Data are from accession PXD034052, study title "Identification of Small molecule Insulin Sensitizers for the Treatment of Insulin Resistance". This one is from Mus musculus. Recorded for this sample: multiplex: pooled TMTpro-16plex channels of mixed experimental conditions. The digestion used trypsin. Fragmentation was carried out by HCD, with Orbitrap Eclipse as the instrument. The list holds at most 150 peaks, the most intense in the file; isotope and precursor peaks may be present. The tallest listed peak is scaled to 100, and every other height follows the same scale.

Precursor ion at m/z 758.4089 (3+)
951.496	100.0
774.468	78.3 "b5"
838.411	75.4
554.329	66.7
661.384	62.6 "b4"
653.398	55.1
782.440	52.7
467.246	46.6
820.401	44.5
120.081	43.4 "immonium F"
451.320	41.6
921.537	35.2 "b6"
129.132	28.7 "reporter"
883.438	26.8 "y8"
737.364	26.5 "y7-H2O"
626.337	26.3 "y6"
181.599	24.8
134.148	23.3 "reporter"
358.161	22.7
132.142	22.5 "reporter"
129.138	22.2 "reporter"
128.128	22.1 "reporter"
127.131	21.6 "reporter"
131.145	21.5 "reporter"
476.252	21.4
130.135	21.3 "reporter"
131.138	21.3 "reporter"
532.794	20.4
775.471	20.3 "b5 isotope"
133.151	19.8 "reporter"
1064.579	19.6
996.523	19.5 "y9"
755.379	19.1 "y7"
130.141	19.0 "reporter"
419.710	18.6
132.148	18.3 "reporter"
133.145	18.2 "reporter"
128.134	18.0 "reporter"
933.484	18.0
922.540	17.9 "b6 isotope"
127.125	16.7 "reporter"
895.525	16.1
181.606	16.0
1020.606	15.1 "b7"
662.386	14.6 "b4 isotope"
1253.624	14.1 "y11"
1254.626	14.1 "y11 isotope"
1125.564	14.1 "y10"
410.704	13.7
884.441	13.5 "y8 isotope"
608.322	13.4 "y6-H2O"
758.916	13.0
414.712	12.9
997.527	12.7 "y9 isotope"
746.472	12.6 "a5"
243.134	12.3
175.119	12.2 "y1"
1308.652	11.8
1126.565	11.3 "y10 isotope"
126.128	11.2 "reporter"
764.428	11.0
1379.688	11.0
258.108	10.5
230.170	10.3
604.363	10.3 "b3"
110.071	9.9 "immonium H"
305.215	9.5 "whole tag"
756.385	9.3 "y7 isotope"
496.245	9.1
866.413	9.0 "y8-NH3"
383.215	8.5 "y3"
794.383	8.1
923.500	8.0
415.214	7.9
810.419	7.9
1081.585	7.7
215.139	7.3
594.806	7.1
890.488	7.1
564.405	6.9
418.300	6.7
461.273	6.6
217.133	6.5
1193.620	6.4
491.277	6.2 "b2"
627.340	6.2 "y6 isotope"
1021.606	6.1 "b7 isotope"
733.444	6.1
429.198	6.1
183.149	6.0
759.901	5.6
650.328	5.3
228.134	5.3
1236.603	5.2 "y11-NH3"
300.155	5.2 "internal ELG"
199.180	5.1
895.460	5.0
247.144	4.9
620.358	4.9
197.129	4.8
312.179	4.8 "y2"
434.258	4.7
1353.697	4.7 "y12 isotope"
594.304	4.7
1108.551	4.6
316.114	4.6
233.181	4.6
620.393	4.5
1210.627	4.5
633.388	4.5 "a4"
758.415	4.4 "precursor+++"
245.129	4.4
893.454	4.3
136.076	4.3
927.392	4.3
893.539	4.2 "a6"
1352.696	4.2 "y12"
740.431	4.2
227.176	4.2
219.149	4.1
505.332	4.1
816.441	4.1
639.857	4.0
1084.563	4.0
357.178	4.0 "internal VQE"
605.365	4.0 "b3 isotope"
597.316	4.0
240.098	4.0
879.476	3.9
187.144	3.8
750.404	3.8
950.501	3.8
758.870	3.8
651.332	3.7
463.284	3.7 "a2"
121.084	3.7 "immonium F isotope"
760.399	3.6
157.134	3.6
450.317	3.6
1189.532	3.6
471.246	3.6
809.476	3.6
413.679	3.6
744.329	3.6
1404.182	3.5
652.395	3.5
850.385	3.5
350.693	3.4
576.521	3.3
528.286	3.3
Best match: [TMTpro]-GELGIFVQEIQEGSVAHR, highly likely
Formula: C94[13C]7H162N26[15N]2O31
Calculated mass: 2272.2136 Da
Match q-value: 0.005
Stretches of unproven order: G1-E2, G13-V15